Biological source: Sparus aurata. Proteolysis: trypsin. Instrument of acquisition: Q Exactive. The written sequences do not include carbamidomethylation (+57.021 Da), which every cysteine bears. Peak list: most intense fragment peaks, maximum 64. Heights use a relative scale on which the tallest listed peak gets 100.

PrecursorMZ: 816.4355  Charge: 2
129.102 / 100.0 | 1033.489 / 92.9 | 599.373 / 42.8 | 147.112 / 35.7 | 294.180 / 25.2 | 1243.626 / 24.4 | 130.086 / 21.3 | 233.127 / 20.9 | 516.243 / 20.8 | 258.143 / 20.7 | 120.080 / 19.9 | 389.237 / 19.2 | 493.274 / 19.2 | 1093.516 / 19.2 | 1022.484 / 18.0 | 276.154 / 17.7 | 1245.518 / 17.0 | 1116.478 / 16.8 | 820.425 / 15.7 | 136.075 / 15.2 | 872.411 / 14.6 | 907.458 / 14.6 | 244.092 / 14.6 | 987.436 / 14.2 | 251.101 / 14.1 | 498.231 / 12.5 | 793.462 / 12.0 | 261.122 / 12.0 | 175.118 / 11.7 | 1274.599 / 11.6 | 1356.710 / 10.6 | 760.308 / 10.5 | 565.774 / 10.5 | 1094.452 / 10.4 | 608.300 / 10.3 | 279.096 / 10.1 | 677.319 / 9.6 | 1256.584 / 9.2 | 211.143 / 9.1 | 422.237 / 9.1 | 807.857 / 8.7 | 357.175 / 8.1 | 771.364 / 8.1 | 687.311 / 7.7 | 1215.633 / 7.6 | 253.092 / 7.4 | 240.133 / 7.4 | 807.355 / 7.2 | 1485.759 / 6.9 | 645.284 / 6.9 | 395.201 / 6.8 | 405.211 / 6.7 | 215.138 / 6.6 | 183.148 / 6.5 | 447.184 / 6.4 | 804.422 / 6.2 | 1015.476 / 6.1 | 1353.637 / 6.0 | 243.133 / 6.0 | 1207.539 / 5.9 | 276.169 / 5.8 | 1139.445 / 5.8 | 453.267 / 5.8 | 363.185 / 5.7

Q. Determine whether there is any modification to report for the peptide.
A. No, none.

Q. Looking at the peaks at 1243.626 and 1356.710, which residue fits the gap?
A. The gap amounts to 113.084; the matching residue is leucine or isoleucine (L/I) at residue mass 113.084.

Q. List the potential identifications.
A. ELIRYENDPLLEK - 0.99

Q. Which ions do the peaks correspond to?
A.
mz,ion
129.102,y1-18
130.086,y1-17
136.075,imm. Y
147.112,y1
215.138,a2
243.133,b2
258.143,y2-18
276.154,y2
389.237,y3
453.267,internal PLLE
565.774,b9^2+
599.373,y5
804.422,b6
1015.476,b8-18
1033.489,b8
1215.633,a10
1243.626,b10
1356.710,b11
1485.759,b12

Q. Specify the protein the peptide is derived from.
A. Envoplakin-like (LOC115575925, A0A671TZM8), residues 995 to 1007.